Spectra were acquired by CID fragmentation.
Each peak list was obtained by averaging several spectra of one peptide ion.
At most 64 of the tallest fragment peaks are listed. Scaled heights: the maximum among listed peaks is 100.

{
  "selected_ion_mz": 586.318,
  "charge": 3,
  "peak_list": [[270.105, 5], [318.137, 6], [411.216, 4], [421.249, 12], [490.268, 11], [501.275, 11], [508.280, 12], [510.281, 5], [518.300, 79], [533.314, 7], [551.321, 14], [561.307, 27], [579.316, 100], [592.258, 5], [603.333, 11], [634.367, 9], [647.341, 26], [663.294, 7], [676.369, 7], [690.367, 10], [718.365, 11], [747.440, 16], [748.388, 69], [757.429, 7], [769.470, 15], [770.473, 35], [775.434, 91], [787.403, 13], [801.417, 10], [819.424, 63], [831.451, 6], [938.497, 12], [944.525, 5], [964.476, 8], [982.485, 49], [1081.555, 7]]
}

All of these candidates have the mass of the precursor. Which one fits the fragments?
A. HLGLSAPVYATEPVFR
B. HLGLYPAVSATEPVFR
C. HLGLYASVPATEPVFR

Pick A, HLGLSAPVYATEPVFR. Ion types: b and y; matched: 13 for A, 7 for B and 8 for C.

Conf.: very strong, 99%
Peak annotations: b4 421.249; b5-18 490.268; y4-17 501.275; b5 508.280; y4 518.300; a6 551.321; b6-18 561.307; b6 579.316; y5 647.341; b7 676.369; b14^2+ 718.365; a8 747.440; y6 748.388; b8-18 757.429; b8 775.434; y7-18 801.417; y7 819.424; b9 938.497; y8-18 964.476; y8 982.485; y9 1081.555